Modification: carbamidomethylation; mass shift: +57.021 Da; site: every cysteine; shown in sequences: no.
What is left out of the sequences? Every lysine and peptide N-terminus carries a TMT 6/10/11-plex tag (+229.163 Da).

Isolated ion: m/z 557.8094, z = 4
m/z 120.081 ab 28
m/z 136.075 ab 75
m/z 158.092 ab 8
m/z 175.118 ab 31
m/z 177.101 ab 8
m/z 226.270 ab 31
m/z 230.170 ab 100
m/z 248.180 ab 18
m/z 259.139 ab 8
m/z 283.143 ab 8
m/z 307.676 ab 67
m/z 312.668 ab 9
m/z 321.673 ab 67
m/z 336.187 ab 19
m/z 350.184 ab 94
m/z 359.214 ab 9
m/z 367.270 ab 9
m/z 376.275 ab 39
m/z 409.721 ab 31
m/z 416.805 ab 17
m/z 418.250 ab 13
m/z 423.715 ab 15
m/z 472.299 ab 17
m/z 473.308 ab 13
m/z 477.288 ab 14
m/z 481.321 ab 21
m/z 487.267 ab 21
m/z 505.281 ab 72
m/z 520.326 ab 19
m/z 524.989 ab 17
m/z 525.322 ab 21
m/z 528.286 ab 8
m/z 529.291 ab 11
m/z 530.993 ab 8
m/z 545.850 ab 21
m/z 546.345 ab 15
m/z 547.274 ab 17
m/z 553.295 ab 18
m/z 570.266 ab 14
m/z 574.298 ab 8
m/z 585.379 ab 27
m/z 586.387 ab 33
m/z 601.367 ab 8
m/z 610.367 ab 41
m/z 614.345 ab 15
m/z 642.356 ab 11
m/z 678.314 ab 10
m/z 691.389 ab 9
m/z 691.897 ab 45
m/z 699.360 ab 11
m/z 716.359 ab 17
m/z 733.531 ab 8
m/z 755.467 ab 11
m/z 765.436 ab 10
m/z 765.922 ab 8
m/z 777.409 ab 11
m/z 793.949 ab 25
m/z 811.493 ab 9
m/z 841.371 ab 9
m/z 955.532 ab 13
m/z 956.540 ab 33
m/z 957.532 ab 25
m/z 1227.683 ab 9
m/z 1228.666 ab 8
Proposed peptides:
1) STSHGFYEEEVKK, probability 99%
PTMs: only the fixed ones
Chemical formula: C92[13C]12H161N20[15N]3O30
Calculated monoisotopic mass: 2227.2093 Da
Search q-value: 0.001
Taxon: Homo sapiens
Observed mass: 2227.208 Da
Cleavage: one end was not made by the enzyme
Order not fixed by the main ion series: S1-T2
Peak annotations:
- immonium F, 120.081
- immonium Y, 136.075
- whole tag, 230.170
- b4-H2O++, 312.668
- b4++, 321.673
- b5++, 350.184
- y2++, 367.270
- y1, 376.275
- y3++, 416.805
- b2, 418.250
- b6++, 423.715
- a3, 477.288
- y4++, 481.321
- b3-H2O, 487.267
- b3, 505.281
- y5++, 545.850
- y6-H2O++, 601.367
- y6++, 610.367
- y7++, 691.897
- b5, 699.360
- y2, 733.531
- y8++, 765.436
- y9++, 793.949

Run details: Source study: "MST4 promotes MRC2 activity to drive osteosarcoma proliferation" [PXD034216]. The analysed material came from Homo sapiens. Conditions of this sample: strain: SaOS-2; material: osteosarcoma cells; tmt mix: MST4 overexpression and empty vector control, three replicates each. The digest was prepared with trypsin. The instrument in this experiment was Orbitrap Fusion; ions were fragmented by HCD.